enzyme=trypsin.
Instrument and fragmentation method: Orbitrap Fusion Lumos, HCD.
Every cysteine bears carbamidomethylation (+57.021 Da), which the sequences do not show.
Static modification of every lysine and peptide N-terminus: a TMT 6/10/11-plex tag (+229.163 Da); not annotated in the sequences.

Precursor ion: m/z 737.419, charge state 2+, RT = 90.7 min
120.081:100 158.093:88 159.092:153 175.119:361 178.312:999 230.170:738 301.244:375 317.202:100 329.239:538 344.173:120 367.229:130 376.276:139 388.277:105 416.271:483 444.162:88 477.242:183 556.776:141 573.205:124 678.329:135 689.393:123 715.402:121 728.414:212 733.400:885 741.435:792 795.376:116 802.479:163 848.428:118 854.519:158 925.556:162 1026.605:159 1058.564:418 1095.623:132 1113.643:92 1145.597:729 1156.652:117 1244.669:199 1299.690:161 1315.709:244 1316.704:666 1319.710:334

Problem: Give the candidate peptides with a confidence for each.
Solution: VSPIDLATSWR, probability 99%

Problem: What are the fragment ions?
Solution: 158.09 (y1-NH3); 159.09 (imm. W); 175.12 (y1); 230.17 (tag ion); 301.24 (a1); 329.24 (b1); 344.17 (y2-NH3); 388.28 (a2); 416.27 (b2); 728.41 (p-H2O(2+)); 733.40 (y6); 741.44 (b5); 848.43 (y7); 854.52 (b6); 925.56 (b7); 1026.61 (b8); 1058.56 (y9); 1095.62 (b9-H2O); 1113.64 (b9); 1145.60 (y10)

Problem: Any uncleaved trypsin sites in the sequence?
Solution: No missed cleavages.

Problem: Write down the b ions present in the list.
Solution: b1, b2, b5, b6, b7, b8 and b9.

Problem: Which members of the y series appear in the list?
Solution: y1, y6, y7, y9 and y10.

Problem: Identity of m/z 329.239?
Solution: m/z 329.239 corresponds to b1, i.e. the first residue (V), charge 1+.